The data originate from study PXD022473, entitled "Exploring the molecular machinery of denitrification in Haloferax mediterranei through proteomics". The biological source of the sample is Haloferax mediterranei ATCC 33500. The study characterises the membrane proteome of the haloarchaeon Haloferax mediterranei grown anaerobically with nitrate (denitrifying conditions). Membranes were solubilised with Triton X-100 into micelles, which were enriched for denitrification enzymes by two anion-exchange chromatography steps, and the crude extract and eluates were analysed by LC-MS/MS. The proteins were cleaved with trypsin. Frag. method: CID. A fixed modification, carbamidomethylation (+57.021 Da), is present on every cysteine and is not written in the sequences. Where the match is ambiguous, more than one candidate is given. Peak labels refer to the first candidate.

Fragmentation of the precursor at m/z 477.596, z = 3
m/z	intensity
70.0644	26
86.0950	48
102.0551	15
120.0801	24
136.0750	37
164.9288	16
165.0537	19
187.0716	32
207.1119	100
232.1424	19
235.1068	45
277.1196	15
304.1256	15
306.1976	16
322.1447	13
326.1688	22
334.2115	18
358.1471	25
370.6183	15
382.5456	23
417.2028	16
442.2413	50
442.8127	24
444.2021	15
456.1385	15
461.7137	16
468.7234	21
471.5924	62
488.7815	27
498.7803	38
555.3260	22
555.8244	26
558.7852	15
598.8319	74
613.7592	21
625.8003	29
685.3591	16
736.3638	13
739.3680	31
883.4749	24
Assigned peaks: 883.47 = y8, 442.24 = y8^2, 498.78 = y9^2 +I, 555.33 = y10^2 +L, 598.83 = y11^2 +S, 235.11 = b2 +AY, 322.14 = b3 +S, 304.13 = b3-H2O, 207.11 = a2, 471.59 = prec-H2O^3, 86.10 = imm L/I, 102.06 = imm E, 136.08 = imm Y, 555.82 = y10^2 M+1
Peptide: AYSLIGSEHGIKR
Confidence: good, 90%
Modified residues: none | Monoisotopic mass: 1429.7678 Da | Protein: Large ribosomal subunit protein eL20 (rplX, I3R0W1) | Residues: 35-47 | Organism: Haloferax mediterranei | Order not shown by the fragments: A1-Y2, G6-R13